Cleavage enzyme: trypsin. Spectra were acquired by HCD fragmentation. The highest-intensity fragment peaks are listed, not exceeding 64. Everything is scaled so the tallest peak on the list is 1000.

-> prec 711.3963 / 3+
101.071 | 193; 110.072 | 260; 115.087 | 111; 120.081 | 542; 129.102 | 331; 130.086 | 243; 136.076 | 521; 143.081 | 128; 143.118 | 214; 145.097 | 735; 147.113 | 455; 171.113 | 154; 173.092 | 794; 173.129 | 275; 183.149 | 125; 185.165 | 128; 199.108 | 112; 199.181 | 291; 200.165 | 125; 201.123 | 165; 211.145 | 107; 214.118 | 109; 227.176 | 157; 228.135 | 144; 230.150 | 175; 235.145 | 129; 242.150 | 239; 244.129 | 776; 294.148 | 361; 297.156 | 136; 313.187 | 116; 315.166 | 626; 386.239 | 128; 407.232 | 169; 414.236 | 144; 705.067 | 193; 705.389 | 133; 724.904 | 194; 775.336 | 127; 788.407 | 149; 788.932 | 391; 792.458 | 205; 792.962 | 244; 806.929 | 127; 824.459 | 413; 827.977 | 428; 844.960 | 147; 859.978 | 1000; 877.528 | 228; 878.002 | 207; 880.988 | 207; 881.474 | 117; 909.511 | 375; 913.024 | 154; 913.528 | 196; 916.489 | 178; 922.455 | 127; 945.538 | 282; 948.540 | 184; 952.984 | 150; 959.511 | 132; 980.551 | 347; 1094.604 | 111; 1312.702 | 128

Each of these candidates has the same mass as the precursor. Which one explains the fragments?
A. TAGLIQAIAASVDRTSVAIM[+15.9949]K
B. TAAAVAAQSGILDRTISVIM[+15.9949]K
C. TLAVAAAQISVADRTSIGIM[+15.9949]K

Option B. Counting the matched b and y ions gives 5 for A, 13 for B and 4 for C.

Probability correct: 99%
Peak annotations:
  859.978 y16++
  173.092 b2+
  244.129 b3+
  145.097 a2+
  315.166 b4+
  147.113 y1+
  827.977 y16-CH4SO++
  824.459 y15++
  788.932 y14++
  909.511 y17++
  294.148 y2+
  980.551 y19++
  129.102 y1-H2O+
  199.181 internal-IL-CO
  173.129 internal-IS-CO
  792.962 y15-CH4SO++ M+1
  130.086 y1-NH3+
  242.150 internal-AAV
  143.118 internal-AV-CO
  792.458 y15-CH4SO++
  724.904 y13++
  101.071 immonium Q
  230.150 y2-CH4SO+
  407.232 y3+
  201.123 internal-IS
  227.176 internal-IL
  171.113 internal-AV
  414.236 b5+
  297.156 b4-H2O+
  705.389 precursor-H2O+++
  386.239 a5+
  143.081 internal-AA
  313.187 internal-AAAV
  115.087 internal-AA-CO
  214.118 internal-AAA